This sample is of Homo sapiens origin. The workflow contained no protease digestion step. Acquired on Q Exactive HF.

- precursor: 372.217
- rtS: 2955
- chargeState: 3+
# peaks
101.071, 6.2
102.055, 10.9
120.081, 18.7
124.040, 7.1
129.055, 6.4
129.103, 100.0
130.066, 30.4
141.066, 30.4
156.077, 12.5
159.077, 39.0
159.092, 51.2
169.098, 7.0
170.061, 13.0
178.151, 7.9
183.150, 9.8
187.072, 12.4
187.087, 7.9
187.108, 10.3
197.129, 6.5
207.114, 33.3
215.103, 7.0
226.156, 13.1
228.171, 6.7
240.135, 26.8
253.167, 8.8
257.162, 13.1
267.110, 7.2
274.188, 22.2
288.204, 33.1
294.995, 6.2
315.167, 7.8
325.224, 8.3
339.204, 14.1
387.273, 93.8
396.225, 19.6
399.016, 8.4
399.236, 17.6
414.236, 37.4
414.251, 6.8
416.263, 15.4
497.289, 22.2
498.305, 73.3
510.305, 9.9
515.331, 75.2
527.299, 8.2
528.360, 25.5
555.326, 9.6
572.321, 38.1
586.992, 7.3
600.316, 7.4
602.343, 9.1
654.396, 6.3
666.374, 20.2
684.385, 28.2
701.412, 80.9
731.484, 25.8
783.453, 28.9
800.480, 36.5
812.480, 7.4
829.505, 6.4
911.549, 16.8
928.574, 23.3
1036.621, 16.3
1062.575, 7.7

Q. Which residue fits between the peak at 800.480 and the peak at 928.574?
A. The residue mass of lysine (K) is 128.095, which matches the gap of 128.094.

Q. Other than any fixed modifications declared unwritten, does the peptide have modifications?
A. Modifications to report: none.

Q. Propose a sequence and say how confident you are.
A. GEKVWQIRV
Confidence: very high

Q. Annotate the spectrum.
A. 101.071 is immonium Q | 102.055 is immonium E | 159.077 is a2 | 159.092 is immonium W | 187.072 is b2 | 228.171 is internal KV | 257.162 is y2-NH3 | 274.188 is y2 | 315.167 is b3 | 387.273 is y3 | 396.225 is b4-H2O | 414.236 is b4 | 414.251 is internal KVW | 498.305 is y4-NH3 | 515.331 is y4 | 527.299 is internal VWQI | 572.321 is a5 | 600.316 is b5 | 684.385 is y5-NH3 | 701.412 is y5 | 783.453 is y6-NH3 | 800.480 is y6 | 911.549 is y7-NH3 | 928.574 is y7

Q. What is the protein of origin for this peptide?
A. Exosome complex component RRP45 (EXOSC9, Q06265), residues 126 to 134.

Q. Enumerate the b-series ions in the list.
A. b2, b3, b4 and b5.

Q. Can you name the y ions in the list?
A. y2, y3, y4, y5, y6 and y7.